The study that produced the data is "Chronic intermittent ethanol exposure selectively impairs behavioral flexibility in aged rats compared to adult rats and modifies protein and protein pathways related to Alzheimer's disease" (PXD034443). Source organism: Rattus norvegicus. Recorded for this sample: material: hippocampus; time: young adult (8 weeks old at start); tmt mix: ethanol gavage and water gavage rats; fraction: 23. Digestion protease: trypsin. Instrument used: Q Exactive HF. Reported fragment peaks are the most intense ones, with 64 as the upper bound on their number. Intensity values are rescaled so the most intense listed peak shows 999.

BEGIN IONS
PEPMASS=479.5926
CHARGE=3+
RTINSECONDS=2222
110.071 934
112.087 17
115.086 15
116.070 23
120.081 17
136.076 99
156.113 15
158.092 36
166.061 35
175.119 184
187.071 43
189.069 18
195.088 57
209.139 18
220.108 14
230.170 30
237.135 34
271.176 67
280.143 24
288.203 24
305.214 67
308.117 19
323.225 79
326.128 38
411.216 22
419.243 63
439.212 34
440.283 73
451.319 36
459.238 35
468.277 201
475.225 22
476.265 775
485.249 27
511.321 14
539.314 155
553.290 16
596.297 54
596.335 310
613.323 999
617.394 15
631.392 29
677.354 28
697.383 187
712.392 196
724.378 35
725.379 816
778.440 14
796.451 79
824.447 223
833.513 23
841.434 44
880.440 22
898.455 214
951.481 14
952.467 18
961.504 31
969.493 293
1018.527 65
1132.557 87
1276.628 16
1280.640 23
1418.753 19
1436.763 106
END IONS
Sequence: [+304.2071]-YAGEVHGMIR
Probability correct: 0.99
Formula: C57[13C]7H102N16[15N]2O17S | Calculated mass: 1435.7567 Da | Matched intensity: 91% | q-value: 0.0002 | Precursor neutral mass: 1435.756 Da
Peak assignments: 613.323 y5+ | 110.071 H immonium | 725.379 b4+ | 476.265 y4+ | 596.335 b3+ | 969.493 y9+ | 824.447 b5+ | 898.455 y8+ | 468.277 b1+ | 712.392 y6+ | 697.383 a4+ | 175.119 y1+ | 539.314 b2+ | 1436.763 precursor+ | 136.076 Y immonium | 796.451 a5+ | 440.283 a1+ | 305.214 whole tag | 271.176 y2-NH3+ | 1018.527 b7+ | 419.243 y3+ | 195.088 internal HG | 596.297 y5-NH3+ | 841.434 y7+ | 187.071 internal GE | 326.128 internal HGM | 158.092 y1-NH3+ | 459.238 y4-NH3+ | 237.135 internal VH | 439.212 internal HGMI | 961.504 b6+ | 485.249 y9++ | 288.203 y2+ | 880.440 y8-H2O+ | 189.069 internal GM | 952.467 y9-NH3+ | 209.139 internal VH-CO | 112.087 R-NH3 immonium | 951.481 y9-H2O+ | 511.321 a2+